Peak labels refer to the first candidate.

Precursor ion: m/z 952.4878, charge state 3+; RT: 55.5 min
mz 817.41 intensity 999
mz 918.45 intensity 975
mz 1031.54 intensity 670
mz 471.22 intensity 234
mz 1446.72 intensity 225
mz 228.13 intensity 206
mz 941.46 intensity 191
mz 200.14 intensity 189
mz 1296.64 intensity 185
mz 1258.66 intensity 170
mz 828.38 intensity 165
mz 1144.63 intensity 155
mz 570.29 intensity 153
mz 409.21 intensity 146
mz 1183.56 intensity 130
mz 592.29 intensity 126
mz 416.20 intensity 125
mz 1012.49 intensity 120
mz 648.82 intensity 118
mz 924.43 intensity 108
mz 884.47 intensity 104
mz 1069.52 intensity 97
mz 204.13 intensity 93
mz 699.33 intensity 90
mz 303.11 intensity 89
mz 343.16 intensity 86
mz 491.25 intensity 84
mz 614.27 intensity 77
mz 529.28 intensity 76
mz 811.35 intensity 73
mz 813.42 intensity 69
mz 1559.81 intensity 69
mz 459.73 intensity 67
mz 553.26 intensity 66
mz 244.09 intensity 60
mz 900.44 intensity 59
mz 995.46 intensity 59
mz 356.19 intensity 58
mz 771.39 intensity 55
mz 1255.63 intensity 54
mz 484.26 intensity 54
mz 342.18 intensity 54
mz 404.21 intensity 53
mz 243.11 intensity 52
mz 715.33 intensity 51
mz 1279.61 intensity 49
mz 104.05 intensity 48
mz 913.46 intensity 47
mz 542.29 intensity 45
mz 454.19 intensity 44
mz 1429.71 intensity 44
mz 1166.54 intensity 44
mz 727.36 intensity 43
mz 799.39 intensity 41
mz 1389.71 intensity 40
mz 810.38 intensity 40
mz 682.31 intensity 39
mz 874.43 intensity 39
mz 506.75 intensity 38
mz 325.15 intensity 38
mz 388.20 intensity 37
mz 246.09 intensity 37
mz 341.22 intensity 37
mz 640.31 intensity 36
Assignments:
204.13,y2 +GK
404.21,y4 +AE
491.25,y5 +S
592.29,y6 +T
817.41,y8 +PQ
409.21,y8 2+
918.45,y9 +T
459.73,y9 2+
1031.54,y10 +I
1144.63,y11 +L
1258.66,y12 +N
1389.71,y13 +M
1446.72,y14 +G
1559.81,y15 +I
228.13,b2 +NL
342.18,b3 +N
471.22,b4 +E
570.29,b5 +V
699.33,b6 +E
828.38,b7 +E
941.46,b8 +I
1012.49,b9 +A
1069.52,b10 +G
1183.56,b11 +N
1296.64,b12 +I
799.39,y8-H2O
900.44,y9-H2O
1429.71,y14-NH3
325.15,b3-NH3
454.19,b4-NH3
553.26,b5-NH3
811.35,b7-NH3
924.43,b8-NH3
995.46,b9-NH3
1166.54,b11-NH3
1279.61,b12-NH3
200.14,a2
542.29,a5
913.46,a8
243.11,int(AGN)
244.09,int(NE)
246.09,int(MN)
303.11,int(GMN)
341.22,int(NII)
343.16,int(NEV)
356.19,int(IAGN)
416.20,int(IGMN)
614.27,int(PQTSAE)
104.05,imm. M
Rank 1: NLNEVEEIAGNIIGMNLITPQTSAEGK
Est. probability: 99%
PTMs: none
Calculated monoisotopic mass: 2854.4382 Da
Error: +1.2 ppm
Intensity explained: 89%
Bonds covered: 22 of 26
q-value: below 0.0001
From protein: Succinate--CoA ligase [ADP-forming] subunit beta (sucC, F0RFX9)
Location: 69-95
Taxon: Cellulophaga lytica
Measured neutral mass: 2854.442 Da
Order taken from the database: N1-L2, P20-Q21, A24-E25, G26-K27

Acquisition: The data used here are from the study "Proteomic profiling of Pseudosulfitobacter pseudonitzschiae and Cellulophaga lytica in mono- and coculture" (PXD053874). The study covers Cellulophaga lytica and Pseudosulfitobacter pseudonitzschiae. Experimental condition: material: cells from agar colonies; medium: RMAR agar (1.2% agar). Cleaved with trypsin. Run on Orbitrap Exploris 480, fragmented with HCD.